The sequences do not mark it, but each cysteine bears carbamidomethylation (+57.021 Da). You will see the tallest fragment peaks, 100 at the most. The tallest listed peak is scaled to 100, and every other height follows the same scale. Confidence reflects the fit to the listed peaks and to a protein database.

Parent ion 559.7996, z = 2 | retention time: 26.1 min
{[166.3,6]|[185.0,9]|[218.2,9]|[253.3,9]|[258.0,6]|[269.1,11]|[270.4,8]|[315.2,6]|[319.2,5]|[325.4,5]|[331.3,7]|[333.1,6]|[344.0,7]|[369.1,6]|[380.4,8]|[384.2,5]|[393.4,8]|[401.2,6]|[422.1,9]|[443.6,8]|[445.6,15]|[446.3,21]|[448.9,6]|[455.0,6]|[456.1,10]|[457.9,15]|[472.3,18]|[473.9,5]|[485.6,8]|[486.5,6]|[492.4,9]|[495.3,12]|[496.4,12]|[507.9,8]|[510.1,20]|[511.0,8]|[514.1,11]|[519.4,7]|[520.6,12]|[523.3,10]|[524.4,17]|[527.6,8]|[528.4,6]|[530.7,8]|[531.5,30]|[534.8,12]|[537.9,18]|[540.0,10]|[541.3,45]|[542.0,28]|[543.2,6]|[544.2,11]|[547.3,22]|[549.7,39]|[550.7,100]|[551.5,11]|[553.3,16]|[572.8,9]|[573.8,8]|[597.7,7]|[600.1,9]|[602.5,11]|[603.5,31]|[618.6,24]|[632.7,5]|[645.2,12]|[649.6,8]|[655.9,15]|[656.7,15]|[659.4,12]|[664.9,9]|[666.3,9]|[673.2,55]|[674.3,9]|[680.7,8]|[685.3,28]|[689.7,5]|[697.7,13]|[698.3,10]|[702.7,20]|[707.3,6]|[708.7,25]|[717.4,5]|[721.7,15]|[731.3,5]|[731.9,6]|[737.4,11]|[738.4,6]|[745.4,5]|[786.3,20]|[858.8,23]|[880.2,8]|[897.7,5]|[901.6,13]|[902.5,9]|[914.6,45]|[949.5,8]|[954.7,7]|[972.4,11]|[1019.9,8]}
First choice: GM(+15.99)QLDLGGIAK
P(correct): 0.99
Alternative assignments: -
Mass error: +4.0 ppm
Intensity explained: 26%
Bond coverage: 8 of 10
Protein's organism: Lactiplantibacillus plantarum
Precursor neutral mass: 1117.585 Da
Interpreted peaks:
ion	m/z
y2+	218.2
b3-H2O+	315.2
y3+	331.3
b3+	333.1
b4+	446.3
y9++	457.9
y10++	531.5
b5-NH3+	544.2
parent-H2O++	550.7
y7+	673.2
b7+	731.3
b9+	901.6
b9+ M+1	902.5
y9+	914.6
b10-H2O+	954.7
b10+	972.4

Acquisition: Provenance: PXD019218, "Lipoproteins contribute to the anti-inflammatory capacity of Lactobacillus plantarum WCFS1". Sample: Lactiplantibacillus plantarum WCFS1. Experimental condition: strain: WCFS1; material: culture supernatant proteins; medium: chemically defined medium; extract: TCA precipitation, SDS-PAGE gel slices; genotype: lgt deletion mutant; fraction: gel slice 5. Protease: trypsin. Instrument used: LTQ Orbitrap. Fragmentation used: CID. Fragment masses are of low resolution, good to about 0.5 m/z.